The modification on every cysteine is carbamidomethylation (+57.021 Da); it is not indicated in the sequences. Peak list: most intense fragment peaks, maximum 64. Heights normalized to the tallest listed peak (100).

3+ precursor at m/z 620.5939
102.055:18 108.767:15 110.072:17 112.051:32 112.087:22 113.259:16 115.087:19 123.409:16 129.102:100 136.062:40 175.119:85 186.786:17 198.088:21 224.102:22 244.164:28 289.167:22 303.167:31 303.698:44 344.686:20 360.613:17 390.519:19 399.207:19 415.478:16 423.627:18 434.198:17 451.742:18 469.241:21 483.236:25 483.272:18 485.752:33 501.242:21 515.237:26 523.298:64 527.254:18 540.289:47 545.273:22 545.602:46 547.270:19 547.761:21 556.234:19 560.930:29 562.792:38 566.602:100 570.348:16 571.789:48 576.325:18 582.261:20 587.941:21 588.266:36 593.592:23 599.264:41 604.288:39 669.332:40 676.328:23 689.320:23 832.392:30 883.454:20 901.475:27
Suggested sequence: unidentified
Precursor neutral mass: 1858.760 Da

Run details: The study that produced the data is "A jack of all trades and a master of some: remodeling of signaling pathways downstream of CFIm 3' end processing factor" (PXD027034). Organism: Homo sapiens. Conditions of this sample: material: cultured cells (cell line). The spectra were recorded on Q Exactive HF.